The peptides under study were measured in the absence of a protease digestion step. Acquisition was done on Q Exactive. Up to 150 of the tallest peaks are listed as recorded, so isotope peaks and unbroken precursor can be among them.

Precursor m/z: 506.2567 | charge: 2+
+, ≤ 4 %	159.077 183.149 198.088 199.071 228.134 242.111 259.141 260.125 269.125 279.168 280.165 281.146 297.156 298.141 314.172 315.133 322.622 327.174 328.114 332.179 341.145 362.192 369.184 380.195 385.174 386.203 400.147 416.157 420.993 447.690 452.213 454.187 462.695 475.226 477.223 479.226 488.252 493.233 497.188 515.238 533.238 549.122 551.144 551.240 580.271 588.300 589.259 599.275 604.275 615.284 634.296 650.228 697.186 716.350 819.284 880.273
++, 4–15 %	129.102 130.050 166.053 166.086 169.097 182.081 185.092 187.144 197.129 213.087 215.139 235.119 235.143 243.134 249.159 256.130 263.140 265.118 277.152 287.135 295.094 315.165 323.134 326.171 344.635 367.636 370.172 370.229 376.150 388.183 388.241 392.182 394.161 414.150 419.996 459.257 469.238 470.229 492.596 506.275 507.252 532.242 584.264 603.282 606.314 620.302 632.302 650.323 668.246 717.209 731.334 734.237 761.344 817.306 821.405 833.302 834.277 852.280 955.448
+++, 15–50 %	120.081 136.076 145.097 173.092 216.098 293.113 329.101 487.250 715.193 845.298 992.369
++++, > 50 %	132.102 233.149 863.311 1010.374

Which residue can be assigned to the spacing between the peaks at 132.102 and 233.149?
The match is threonine (T): gap 101.047, residue mass 101.048.

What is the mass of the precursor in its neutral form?
1010.499 Da, obtained as 2 × (m/z − 1.00728).

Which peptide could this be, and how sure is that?
TASQVYETL 0.99

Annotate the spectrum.
y1 +L	132.102
y2 +T	233.149
y3 +E	362.192
b2 +TA	173.092
b3 +S	260.125
b4 +Q	388.183
b5 +V	487.250
y2-H2O	215.139
y5-H2O	606.314
y7-H2O	821.405
b3-H2O	242.111
b4-H2O	370.172
b5-H2O	469.238
b5-NH3	470.229
b6-H2O	632.302
b7-H2O	761.344
a2	145.097
a5	459.257
int. ASQ-H2O	269.125
int. ASQ	287.135
int. SQV-H2O	297.156
int. SQV	315.165
int. YET-H2O	376.150
int. ASQV	386.203
int. VYE	392.182
int. YET	394.161
int. VYET	493.233
imm Y	136.076
b5 isotope	488.252

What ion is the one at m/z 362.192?
At m/z 362.192 the ion is y3, which denotes the last 3 residues (ETL), charge 1+.

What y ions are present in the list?
y1, y2 and y3.

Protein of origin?
Tubulin-specific chaperone D (TBCD, Q9BTW9), residues 1128 to 1136.

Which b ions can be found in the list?
b2, b3, b4 and b5.